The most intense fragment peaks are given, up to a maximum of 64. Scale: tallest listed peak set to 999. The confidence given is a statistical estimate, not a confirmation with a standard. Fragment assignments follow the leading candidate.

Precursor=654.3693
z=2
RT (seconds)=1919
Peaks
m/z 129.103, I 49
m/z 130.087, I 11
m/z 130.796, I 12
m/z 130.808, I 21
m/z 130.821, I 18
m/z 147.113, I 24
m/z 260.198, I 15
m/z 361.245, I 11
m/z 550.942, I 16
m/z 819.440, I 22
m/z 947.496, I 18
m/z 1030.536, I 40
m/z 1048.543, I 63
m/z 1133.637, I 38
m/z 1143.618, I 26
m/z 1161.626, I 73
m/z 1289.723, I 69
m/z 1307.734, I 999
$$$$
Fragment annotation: 147.113 is y(1) +K; 260.198 is y(2) +L; 361.245 is y(3) +T; 819.440 is b(6); 947.496 is b(7) +Q; 1048.543 is b(8) +T; 1161.626 is b(9) +L; 129.103 is y(1)-H2O; 130.087 is y(1)-NH3; 1030.536 is b(8)-H2O; 1143.618 is b(9)-H2O; 1133.637 is a(9); 1307.734 is precursor
Interpretation: KIREYEQTLK
Estimated probability: 90%
Modified residues: none; Molecular formula: C58H98N16O18; Explained intensity: 91%; Backbone bonds with an ion: 4 of 9; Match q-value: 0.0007; From protein: Homeobox protein cut-like 1 (CUX1, P39880); Protein's organism: Homo sapiens; Precursor neutral mass: 1306.724 Da

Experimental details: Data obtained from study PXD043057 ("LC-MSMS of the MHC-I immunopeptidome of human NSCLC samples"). The sample was prepared from Homo sapiens. The sample: material: lung tumor tissue; clinical group: non-small cell lung carcinoma; extract: MHC class I immunoprecipitation (W6/32), eluted peptides. Enzyme: none (no digestion step). Instrument used: orbitrap.